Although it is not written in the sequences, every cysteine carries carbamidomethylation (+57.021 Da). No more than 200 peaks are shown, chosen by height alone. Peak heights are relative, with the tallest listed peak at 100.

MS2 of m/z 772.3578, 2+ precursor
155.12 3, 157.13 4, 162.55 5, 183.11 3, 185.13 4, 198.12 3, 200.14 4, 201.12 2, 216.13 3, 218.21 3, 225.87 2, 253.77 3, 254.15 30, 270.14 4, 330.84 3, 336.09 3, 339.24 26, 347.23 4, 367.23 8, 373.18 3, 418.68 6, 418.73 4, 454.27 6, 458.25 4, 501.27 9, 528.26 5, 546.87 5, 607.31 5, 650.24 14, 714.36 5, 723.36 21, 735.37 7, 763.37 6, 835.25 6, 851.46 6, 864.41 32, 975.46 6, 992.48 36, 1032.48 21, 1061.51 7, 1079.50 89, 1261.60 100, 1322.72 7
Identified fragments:
347.23	y3
607.31	y5
735.37	y6
864.41	y7
992.48	y8
1079.50	y9
185.13	b2
1261.60	y11-H3PO4
254.15	b3-H3PO4
367.23	b4-H3PO4
454.27	b5-H3PO4
157.13	a2
723.36	precursor-H3PO4++
183.11	internal LS-H2O
201.12	internal LS
Peptide: ALS(+79.97)LSQEQMETVK
Confidence: 0.99
Chemical formula: C61H107N16O26PS | Share of listed intensity explained: 67% | Cleavages seen: 7 of 12 | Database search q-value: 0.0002 | Residues the ladder does not order: A1-L2, S3-L4, M9-E10, T11-K13

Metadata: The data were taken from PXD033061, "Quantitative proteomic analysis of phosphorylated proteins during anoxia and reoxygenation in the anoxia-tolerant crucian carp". The sample was prepared from Carassius carassius. Experimental condition: material: brain; extract: phosphopeptides (TiO2 enrichment). The digesting enzyme was trypsin. Measured on Q Exactive.